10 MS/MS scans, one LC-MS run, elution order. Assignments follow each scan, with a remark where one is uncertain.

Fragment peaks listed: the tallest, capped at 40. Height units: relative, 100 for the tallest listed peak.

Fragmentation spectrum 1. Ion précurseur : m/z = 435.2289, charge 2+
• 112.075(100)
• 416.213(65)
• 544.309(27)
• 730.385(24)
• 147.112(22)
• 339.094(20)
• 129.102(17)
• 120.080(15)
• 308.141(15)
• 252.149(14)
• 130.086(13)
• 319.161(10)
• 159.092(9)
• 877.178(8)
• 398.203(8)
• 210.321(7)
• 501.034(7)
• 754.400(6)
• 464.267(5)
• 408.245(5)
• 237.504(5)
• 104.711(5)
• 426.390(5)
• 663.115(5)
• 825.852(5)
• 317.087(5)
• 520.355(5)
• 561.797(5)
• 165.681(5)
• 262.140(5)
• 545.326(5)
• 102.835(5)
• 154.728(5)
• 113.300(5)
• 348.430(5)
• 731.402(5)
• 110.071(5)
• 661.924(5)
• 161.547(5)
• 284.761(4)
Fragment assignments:
- 147.11: y1 +K
- 262.14: y2 +D
- 319.16: y3 +G
- 416.21: y4 +P
- 544.31: y5 +K
- 730.39: y6 +W
- 129.10: y1-H2O
- 130.09: y1-NH3
- 398.20: y4-H2O
- 308.14: b2-H2O
- 112.08: a1
- 159.09: imm. W
Putative peptide: (+42.01)-PWKPGDK
Probability: 99%
Theoretical neutral mass: 868.4443 Da; Precursor error: -1.2 ppm; Explained intensity: 63%; Stretches of unproven order: none

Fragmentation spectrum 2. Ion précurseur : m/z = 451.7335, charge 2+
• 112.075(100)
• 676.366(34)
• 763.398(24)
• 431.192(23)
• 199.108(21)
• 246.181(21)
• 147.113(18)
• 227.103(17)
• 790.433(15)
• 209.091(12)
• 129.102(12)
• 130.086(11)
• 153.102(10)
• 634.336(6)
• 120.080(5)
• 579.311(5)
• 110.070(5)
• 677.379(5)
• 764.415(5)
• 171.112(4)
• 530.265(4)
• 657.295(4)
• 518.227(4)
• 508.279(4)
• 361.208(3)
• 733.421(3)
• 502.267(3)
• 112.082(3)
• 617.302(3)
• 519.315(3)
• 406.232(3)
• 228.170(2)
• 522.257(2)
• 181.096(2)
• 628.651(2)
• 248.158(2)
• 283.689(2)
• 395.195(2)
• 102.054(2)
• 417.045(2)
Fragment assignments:
- 147.11: y1 +K
- 246.18: y2 +V
- 361.21: y3 +D
- 508.28: y4 +F
- 579.31: y5 +A
- 676.37: y6 +P
- 763.40: y7 +S
- 227.10: b2 +(+42.01)-PS
- 395.20: b4 +PA
- 129.10: y1-H2O
- 130.09: y1-NH3
- 228.17: y2-H2O
- 209.09: b2-H2O
- 112.08: a1
- 199.11: a2
- 431.19: internal-PAFD
- 530.27: internal-PAFDV
- 120.08: imm. F
Putative peptide: (+42.01)-PSPAFDVK
Probability: 99%
Theoretical neutral mass: 901.4545 Da; Precursor error: -2.3 ppm; Explained intensity: 78%; Stretches of unproven order: none

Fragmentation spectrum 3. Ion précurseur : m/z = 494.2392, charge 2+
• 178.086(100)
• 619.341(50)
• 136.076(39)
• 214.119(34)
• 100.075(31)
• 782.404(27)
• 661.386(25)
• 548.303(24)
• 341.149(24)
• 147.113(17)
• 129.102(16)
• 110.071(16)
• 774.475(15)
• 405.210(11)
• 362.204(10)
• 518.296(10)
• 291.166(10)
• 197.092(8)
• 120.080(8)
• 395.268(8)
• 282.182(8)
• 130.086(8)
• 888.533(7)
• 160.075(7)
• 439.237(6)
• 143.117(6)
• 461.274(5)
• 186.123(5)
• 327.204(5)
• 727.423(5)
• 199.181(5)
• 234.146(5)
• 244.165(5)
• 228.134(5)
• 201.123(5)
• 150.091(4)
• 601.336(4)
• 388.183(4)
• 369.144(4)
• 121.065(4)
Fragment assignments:
- 147.11: y1 +K
- 234.15: y2 +S
- 291.17: y3 +G
- 405.21: y4 +N
- 518.30: y5 +L
- 619.34: y6 +T
- 782.40: y7 +Y
- 369.14: b2 +(+42.01)-YY
- 129.10: y1-H2O
- 130.09: y1-NH3
- 388.18: y4-NH3
- 601.34: y6-H2O
- 178.09: a1
- 341.15: a2
- 228.13: internal-LN
- 136.08: imm. Y
Putative peptide: (+42.01)-YYTLNGSK
Probability: 90%
Theoretical neutral mass: 986.4709 Da; Precursor error: -7.1 ppm; Explained intensity: 56%; Stretches of unproven order: none

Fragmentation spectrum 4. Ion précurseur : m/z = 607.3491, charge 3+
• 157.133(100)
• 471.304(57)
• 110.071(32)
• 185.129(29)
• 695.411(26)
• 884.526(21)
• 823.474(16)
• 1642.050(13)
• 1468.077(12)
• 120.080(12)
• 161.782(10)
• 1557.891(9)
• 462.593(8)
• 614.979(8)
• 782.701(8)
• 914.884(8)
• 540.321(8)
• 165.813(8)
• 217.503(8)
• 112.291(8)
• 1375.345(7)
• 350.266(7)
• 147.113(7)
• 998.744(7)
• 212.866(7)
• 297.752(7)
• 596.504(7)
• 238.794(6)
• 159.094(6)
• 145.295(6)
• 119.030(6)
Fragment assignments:
- 147.11: y1 +K
- 471.30: y4 +PRA
- 185.13: b2 +AL
- 695.41: y12-H2O++
- 157.13: a2
- 110.07: imm. H
Putative peptide: ALLDMRALLQSHPRAK
Probability: 60%
Runners-up: none of these 40%

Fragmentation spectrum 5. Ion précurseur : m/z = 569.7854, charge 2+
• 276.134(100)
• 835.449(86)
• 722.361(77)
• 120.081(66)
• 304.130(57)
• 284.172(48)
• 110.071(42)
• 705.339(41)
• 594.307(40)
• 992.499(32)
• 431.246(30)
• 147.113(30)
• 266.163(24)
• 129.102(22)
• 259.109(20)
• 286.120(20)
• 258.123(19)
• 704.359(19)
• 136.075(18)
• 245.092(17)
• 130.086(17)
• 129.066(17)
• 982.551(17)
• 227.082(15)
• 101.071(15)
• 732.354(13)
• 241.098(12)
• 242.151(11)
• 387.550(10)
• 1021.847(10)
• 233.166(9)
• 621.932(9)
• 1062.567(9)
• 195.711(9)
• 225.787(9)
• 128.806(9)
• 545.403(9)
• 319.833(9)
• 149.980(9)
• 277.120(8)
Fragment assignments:
- 147.11: y1 +K
- 284.17: y2 +H
- 431.25: y3 +F
- 594.31: y4 +Y
- 722.36: y5 +Q
- 835.45: y6 +I
- 304.13: b2 +(+42.01)-NF
- 129.10: y1-H2O
- 130.09: y1-NH3
- 266.16: y2-H2O
- 705.34: y5-NH3
- 286.12: b2-H2O
- 129.07: a1
- 276.13: a2
- 242.15: internal-IQ
- 101.07: imm. Q
- 110.07: imm. H
- 120.08: imm. F
- 136.08: imm. Y
Putative peptide: (+42.01)-NFIQYFHK
Probability: 99%
Theoretical neutral mass: 1137.5607 Da; Precursor error: -3.9 ppm; Explained intensity: 74%; Stretches of unproven order: N1-F2

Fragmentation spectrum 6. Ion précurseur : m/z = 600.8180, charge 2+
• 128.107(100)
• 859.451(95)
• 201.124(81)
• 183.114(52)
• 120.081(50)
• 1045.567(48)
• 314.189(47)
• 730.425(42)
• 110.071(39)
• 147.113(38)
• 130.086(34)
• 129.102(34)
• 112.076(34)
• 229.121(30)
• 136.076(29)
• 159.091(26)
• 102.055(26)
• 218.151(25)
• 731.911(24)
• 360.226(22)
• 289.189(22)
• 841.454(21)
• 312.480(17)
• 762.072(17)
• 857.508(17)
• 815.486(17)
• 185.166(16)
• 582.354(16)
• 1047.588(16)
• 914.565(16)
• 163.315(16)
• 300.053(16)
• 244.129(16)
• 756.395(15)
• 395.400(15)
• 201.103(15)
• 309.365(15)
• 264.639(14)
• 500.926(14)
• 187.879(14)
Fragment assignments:
- 147.11: y1 +K
- 218.15: y2 +A
- 289.19: y3 +A
- 360.23: y4 +A
- 859.45: y8
- 129.10: y1-H2O
- 130.09: y1-NH3
- 201.12: y2-NH3
- 841.45: y8-H2O
- 128.11: a1
- 314.19: a2
- 102.06: imm. E
- 159.09: imm. W
Putative peptide: (+42.01)-LWEEQLAAAK
Probability: 99%
Theoretical neutral mass: 1199.6186 Da; Precursor error: +2.3 ppm; Explained intensity: 47%; Stretches of unproven order: L1-W2, E3-L6

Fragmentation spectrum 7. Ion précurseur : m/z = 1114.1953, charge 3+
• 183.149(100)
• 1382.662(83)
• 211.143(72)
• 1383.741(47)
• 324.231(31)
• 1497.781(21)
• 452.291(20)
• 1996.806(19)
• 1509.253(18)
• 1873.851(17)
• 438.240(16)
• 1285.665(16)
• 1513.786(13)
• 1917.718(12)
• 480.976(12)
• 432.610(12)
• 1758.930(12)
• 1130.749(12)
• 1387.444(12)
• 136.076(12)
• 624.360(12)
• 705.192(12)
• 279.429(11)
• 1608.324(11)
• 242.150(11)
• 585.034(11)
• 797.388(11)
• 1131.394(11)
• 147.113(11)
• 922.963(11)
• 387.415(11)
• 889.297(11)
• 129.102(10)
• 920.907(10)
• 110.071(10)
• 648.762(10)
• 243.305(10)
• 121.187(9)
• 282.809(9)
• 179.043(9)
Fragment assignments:
- 147.11: y1 +K
- 438.24: y3 +YQ
- 1382.66: y11
- 211.14: b2 +PI
- 324.23: b3 +I
- 452.29: b4 +Q
- 129.10: y1-H2O
- 183.15: a2
- 242.15: internal-IQ
- 110.07: imm. H
- 136.08: imm. Y
Putative peptide: PIIQSEYGAETIAGFHQ(+0.98)DPPLMFTEEYQK
Probability: 30%
Runners-up: PIIQSEYGAETIAGFHQDPPLMFTEEYQK at M+1 25%; none of these 45%
Deamidation and a 13C precursor both add about 1 Da.

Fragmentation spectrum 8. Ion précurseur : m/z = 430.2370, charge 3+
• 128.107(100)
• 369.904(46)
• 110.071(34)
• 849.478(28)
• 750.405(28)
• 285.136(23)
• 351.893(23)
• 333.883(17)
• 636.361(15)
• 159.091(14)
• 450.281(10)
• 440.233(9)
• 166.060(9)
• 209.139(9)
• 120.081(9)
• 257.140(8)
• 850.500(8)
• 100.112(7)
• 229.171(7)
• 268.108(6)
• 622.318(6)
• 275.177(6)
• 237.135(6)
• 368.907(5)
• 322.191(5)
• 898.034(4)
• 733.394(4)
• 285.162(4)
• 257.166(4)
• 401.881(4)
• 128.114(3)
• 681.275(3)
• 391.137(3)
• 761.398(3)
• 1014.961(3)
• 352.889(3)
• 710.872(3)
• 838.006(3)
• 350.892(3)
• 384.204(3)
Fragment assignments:
- 450.28: y3 +FRK
- 636.36: y4 +W
- 750.41: y5 +N
- 849.48: y6 +V
- 440.23: b3 +(+42.01)-IFH
- 285.16: b2-H2O
- 128.11: a1
- 275.18: a2
- 209.14: internal-HV-CO
- 237.14: internal-HV
- 257.14: internal-FH-CO
- 285.14: internal-FH
- 384.20: internal-FHV
- 110.07: imm. H
- 120.08: imm. F
- 159.09: imm. W
Putative peptide: (+42.01)-IFHVNWFRK
Probability: 95%
Theoretical neutral mass: 1287.6877 Da; Precursor error: +1.2 ppm; Explained intensity: 63%; Stretches of unproven order: I1-H3, F7-K9

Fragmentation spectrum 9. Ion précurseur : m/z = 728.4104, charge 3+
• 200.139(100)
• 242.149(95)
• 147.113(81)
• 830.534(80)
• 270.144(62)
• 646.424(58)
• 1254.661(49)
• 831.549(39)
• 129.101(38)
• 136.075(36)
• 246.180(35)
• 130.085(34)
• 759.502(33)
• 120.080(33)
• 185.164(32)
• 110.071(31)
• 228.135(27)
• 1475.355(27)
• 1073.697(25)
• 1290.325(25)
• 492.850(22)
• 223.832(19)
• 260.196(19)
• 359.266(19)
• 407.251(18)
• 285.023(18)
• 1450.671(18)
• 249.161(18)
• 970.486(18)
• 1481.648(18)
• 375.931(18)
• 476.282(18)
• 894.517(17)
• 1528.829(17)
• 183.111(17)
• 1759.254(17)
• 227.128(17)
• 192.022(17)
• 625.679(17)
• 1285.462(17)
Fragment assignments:
- 147.11: y1 +K
- 246.18: y2 +V
- 359.27: y3 +L
- 646.42: y6 +TSV
- 759.50: y7 +L
- 830.53: y8 +A
- 270.14: b2 +(+42.01)-NL
- 129.10: y1-H2O
- 130.09: y1-NH3
- 407.25: y8-NH3++
- 242.15: a2
- 228.14: internal-GVA
- 110.07: imm. H
- 120.08: imm. F
Putative peptide: (+42.01)-NLFHRAISESGVALTSVLVK
Probability: 90%
Theoretical neutral mass: 2182.2110 Da; Precursor error: -0.7 ppm; Explained intensity: 50%; Stretches of unproven order: N1-L2, F3-V12, T15-V17

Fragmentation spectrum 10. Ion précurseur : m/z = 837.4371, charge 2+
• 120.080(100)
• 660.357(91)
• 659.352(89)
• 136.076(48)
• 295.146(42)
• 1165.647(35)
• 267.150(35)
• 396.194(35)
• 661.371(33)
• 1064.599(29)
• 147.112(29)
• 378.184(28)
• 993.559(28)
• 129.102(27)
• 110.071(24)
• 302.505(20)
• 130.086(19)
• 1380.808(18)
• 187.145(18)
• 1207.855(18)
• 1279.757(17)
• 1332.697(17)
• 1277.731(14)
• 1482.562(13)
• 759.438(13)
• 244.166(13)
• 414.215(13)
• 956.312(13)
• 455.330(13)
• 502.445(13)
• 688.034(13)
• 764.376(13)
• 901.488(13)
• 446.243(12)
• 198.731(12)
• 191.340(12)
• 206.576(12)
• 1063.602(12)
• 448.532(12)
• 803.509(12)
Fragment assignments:
- 147.11: y1 +K
- 659.35: y5
- 295.15: b2 +FF
- 396.19: b3 +T
- 129.10: y1-H2O
- 130.09: y1-NH3
- 378.18: b3-H2O
- 267.15: a2
- 120.08: imm. F
- 136.08: imm. Y
- 660.36: y5 13C
Putative peptide: FFTLTAYAVPWTQK at M+1
Probability: 90%
Theoretical neutral mass: 1671.8661 Da; Explained intensity: 53%; Stretches of unproven order: L4-V9, P10-Q13

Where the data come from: The sample derives from Homo sapiens. enzyme=trypsin. Method used for fragmentation: HCD.